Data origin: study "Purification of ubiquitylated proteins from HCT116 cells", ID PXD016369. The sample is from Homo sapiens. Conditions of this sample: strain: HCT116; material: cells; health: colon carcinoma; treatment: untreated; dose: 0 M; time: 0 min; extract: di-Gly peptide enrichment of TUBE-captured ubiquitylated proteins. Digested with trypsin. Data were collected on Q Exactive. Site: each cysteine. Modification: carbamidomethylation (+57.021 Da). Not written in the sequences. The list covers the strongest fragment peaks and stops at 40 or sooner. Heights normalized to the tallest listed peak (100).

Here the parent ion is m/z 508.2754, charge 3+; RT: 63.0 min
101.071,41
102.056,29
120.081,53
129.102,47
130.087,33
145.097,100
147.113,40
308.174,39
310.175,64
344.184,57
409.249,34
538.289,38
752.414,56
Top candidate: TAK(+114.04)EVQTIEVYK (90%)
Modifications: a diglycine remnant of ubiquitin on K3
Monoisotopic mass: 1521.8039 Da
Precursor mass error: +0.3 ppm
Bond coverage: 5 of 11
Source protein: THO complex subunit 6 (THOC6, Q86W42)
Organism: Homo sapiens
Residues whose order the peaks leave open: T1-Q6, T7-I8
Peak assignments:
- imm Q, 101.071
- imm E, 102.056
- y1-H2O, 129.102
- y1-NH3, 130.087
- a2, 145.097
- y1, 147.113
- y2, 310.175
- internal TIE, 344.184
- y3, 409.249
- y4, 538.289
- y6, 752.414